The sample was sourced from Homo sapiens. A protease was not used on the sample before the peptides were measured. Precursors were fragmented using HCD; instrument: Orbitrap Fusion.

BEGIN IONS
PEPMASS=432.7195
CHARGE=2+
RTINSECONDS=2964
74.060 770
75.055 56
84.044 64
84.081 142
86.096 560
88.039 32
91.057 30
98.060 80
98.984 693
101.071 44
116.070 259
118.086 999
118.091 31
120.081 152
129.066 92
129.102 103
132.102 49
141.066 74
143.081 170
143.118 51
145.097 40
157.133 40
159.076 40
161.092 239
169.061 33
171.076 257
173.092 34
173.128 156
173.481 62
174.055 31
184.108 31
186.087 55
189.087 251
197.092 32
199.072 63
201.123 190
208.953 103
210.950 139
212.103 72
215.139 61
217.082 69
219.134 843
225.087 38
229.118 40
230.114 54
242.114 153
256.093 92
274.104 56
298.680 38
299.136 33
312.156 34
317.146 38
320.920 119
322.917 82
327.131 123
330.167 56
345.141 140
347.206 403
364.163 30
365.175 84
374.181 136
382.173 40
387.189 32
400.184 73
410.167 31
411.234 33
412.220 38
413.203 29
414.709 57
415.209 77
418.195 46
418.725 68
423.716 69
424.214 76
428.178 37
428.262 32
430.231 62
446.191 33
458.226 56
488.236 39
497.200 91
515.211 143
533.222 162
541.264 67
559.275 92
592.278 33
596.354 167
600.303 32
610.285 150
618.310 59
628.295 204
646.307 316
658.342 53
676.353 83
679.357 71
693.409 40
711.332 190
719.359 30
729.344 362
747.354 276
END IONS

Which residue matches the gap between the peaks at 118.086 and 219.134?
That is a gap of 101.048, so it matches threonine (T) (residue mass 101.048).

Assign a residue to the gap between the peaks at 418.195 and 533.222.
The gap comes to 115.027. The residue that fits is aspartate (D), residue mass 115.027.

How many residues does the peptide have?
Residues: 9.

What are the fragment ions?
y1 118.086; y2 219.134; y7 676.353; b2 189.087; b4 317.146; b5 418.195; b6 533.222; b7 646.307; b8 747.354; y2-H2O 201.123; y7-H2O 658.342; b2-H2O 171.076; b3-H2O 242.114; b4-H2O 299.136; b5-H2O 400.184; b6-H2O 515.211; b7-H2O 628.295; b8-H2O 729.344; a2 161.092; a7 618.310; a8 719.359; precursor-H2O++ 423.716; internal AG-CO 101.071; internal AG 129.066; internal GT-H2O 141.066; internal TA-CO 145.097; internal GT 159.076; internal TA 173.092; internal TD-H2O 199.072; internal TAG-H2O 212.103; internal IT 215.139; internal TD 217.082; internal DI 229.118; internal TAG 230.114; internal GTD-H2O 256.093; internal GTD 274.104; internal TDI-H2O 312.156; internal TDI 330.167; internal AGTD 345.141; internal GTDI 387.189; Imm-T 74.060; Imm-L/I 86.096; Imm-D 88.039

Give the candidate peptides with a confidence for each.
STAGTDITV (confidence 0.99)

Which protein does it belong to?
WD40 repeat-containing protein SMU1 (SMU1, Q2TAY7), residues 392 to 400.